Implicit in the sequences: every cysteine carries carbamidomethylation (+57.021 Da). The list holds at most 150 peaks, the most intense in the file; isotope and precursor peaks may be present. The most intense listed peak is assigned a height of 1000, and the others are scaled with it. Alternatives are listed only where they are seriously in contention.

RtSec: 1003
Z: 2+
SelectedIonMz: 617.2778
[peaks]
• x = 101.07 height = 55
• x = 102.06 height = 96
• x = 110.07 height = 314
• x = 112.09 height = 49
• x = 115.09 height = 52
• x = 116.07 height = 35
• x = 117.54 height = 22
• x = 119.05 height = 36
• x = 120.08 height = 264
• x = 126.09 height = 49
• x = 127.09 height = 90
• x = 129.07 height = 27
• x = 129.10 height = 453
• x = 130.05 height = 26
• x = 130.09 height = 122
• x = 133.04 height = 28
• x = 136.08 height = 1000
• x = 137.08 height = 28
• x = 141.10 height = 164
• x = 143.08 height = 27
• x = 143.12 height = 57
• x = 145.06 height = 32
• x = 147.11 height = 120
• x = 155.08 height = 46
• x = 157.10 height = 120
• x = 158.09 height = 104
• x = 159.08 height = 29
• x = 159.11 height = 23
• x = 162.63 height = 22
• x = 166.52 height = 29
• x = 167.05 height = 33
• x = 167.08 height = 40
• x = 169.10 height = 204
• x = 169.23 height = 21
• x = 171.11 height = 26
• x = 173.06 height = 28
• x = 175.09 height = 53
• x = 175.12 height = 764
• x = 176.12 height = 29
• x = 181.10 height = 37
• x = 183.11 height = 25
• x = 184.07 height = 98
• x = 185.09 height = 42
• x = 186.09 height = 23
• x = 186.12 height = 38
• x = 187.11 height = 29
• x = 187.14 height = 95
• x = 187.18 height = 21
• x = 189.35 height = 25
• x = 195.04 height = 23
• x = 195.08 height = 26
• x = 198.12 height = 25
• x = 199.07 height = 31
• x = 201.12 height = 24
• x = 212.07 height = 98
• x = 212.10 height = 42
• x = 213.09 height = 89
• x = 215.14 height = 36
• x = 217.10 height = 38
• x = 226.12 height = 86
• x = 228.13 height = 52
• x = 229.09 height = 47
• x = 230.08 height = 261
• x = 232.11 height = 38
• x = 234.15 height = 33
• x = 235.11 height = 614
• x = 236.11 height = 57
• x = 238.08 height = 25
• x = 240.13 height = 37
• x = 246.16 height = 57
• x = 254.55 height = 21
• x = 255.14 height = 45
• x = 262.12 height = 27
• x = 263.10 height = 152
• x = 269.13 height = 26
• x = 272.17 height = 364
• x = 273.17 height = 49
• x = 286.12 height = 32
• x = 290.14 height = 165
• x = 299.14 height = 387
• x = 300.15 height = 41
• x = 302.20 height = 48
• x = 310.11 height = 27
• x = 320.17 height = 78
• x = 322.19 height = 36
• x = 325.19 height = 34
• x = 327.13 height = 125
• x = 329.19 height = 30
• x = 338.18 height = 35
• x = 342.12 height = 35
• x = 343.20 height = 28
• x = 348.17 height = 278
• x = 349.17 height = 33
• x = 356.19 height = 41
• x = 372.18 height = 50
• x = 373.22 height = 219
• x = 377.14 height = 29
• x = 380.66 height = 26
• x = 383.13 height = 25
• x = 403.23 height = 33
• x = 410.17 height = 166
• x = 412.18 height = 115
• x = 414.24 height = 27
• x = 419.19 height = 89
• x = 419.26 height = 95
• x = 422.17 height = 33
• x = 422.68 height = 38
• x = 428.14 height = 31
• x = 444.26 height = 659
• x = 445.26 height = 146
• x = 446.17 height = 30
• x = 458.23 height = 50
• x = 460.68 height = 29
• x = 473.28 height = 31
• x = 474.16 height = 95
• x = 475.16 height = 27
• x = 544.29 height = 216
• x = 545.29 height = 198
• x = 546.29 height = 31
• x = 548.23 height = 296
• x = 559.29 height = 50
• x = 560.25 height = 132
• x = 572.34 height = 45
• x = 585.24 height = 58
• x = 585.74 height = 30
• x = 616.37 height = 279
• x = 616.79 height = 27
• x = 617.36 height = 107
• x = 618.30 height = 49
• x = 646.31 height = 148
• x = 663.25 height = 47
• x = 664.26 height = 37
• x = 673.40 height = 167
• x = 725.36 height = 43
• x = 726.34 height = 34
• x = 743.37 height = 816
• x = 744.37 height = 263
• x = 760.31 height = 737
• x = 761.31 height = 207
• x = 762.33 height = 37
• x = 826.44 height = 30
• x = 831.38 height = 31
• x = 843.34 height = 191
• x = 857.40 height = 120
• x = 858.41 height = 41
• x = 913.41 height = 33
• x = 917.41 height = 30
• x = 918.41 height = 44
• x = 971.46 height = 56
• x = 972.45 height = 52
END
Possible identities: {"DFNNPSDAPTR": "98%"}
Mods: none; Calculated mass: 1232.5422 Da; Error: -0.9 ppm; Share of listed intensity explained: 30%; Backbone bonds with an ion: 8 of 10; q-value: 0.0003; Source protein: Uncharacterized protein (PTTT1_LOCUS39335, A0A8J9X6U3); Organism: Phaeodactylum tricornutum; Neutral mass: 1232.541 Da; Residues whose order the peaks leave open: D1-F2, P9-T10
Marked peaks: y7 at 743.37; y1 at 175.12; y4 at 444.26; a2 at 235.11; F immonium at 120.08; y3 at 373.22; b8-18 at 843.34; b2 at 263.10; y6 at 646.31; y4 13C at 445.26; y8 at 857.40; y1-17 at 158.09; b4-17 at 474.16; a2 13C at 236.11; y9 at 971.46; y5 at 559.29; y7(2+) at 372.18; R-17 immonium at 112.09; y7-18 at 725.36; y8 13C at 858.41; y3-17 at 356.19; y7-17 at 726.34; b3 at 377.14; y1 13C at 176.12; b4-17 13C at 475.16

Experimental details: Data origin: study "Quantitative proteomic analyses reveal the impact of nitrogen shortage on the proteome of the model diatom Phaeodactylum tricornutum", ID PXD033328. Sample origin: Phaeodactylum tricornutum. Conditions of this sample: strain: Pt1 CCMP2561; material: cells; time: 7 days. The protease here was trypsin. Instrument = Q Exactive HF; fragmentation = HCD.